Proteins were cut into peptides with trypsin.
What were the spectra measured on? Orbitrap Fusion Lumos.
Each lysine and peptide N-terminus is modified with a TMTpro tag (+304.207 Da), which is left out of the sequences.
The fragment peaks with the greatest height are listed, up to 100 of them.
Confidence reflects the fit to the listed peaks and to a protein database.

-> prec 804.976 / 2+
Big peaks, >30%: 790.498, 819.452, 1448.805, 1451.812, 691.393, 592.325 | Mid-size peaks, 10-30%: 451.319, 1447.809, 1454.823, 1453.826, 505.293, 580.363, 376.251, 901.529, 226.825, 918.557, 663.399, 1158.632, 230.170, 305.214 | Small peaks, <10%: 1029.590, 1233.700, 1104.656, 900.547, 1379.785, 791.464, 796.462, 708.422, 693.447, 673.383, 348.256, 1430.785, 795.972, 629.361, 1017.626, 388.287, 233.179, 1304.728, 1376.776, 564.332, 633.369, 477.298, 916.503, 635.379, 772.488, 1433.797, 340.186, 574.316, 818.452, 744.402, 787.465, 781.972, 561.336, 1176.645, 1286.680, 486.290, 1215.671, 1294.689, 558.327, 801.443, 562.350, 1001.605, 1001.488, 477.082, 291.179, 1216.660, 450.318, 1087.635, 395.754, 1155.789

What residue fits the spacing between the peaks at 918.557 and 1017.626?
Between the peaks lies a gap of 99.069, matching valine (V), for which the residue mass is 99.068.

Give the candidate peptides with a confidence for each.
AESVQPLEK [99%]

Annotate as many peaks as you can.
{"cleaved tag": 305.214, "internal PLE": 340.186, "a1": 348.256, "b1": 376.251, "y4++": 395.754, "y1": 451.319, "a2": 477.298, "b2": 505.293, "y2-H2O": 562.350, "a3": 564.332, "b3-H2O": 574.316, "y2": 580.363, "b3": 592.325, "a4": 663.399, "b4-H2O": 673.383, "b4": 691.393, "y3": 693.447, "y4-H2O": 772.488, "y4": 790.498, "precursor-H2O++": 795.972, "precursor-NH3++": 796.462, "b5-H2O": 801.443, "b5": 819.452, "y5-H2O": 900.547, "y5-NH3": 901.529, "b6": 916.503, "y5": 918.557, "y6": 1017.626, "b7": 1029.590, "y7-NH3": 1087.635, "y7": 1104.656, "b8": 1158.632, "y8": 1233.700}

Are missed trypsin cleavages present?
Zero.

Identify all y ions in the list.
y1, y2, y3, y4, y5, y6, y7 and y8.

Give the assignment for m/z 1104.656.
The signal at m/z 1104.656 is annotated y7: the last 7 residues (SVQPLEK), charge 1+.